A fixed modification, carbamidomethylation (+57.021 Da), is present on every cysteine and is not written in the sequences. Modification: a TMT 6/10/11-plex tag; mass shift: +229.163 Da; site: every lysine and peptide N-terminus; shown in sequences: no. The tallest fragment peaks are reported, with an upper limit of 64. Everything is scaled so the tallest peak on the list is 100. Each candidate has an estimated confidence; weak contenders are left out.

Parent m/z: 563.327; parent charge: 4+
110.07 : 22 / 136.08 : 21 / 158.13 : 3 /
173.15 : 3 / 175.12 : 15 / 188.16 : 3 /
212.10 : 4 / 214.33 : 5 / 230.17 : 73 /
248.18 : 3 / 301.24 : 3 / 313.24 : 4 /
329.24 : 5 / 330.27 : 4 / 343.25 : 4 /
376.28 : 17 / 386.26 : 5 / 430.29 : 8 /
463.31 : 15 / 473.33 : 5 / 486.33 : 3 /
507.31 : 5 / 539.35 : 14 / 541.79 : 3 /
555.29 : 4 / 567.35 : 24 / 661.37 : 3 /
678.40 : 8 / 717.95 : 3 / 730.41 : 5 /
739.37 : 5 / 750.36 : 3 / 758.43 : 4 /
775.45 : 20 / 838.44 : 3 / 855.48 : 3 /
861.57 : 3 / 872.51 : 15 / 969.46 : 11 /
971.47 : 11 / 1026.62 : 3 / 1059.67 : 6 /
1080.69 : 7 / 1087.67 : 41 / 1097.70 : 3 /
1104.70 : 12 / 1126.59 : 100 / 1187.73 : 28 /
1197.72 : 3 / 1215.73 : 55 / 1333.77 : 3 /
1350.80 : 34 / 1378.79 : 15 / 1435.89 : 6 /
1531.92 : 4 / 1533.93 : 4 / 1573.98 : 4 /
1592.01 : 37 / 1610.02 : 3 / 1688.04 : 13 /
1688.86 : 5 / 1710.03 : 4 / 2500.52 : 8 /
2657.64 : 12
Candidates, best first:
- VTHYKQYPPNTSK | 99%
Elemental formula: C95[13C]12H167N22[15N]3O27; Monoisotopic mass: 2249.2777 Da; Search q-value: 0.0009; Organism: Homo sapiens; Observed mass: 2249.279 Da; Order not shown by the fragments: N10-T11
Explained peaks:
m/z 110.07: H immonium
m/z 136.08: Y immonium
m/z 230.17: intact tag
m/z 301.24: a_1
m/z 329.24: b_1
m/z 376.28: y_1
m/z 430.29: b_2
m/z 463.31: y_2
m/z 539.35: a_3
m/z 567.35: b_3
m/z 661.37: y_4-NH3
m/z 678.40: y_4
m/z 730.41: b_4
m/z 758.43: y_5-NH3
m/z 775.45: y_5
m/z 855.48: y_6-NH3
m/z 872.51: y_6
m/z 1059.67: a_5
m/z 1087.67: b_5
m/z 1187.73: a_6
m/z 1197.72: b_6-H2O
m/z 1215.73: b_6
m/z 1350.80: a_7
m/z 1378.79: b_7

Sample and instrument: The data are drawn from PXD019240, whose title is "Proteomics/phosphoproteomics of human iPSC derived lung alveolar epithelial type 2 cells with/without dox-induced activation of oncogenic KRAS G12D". The sample derives from Homo sapiens. Conditions of this sample: strain: iPSC line with NKX2-1 GFP and SFTPC tdTomato reporters; material: iPSC-derived alveolar epithelial type 2 cells; genotype: doxycycline-inducible KRAS G12D in AAVS1; extract: whole proteome; tmt mix: doxycycline vs vehicle. Digestion was done with trypsin. Source instrument: Q Exactive HF-X. Where isotope peaks gave a fragment's charge, it was converted to its singly charged m/z.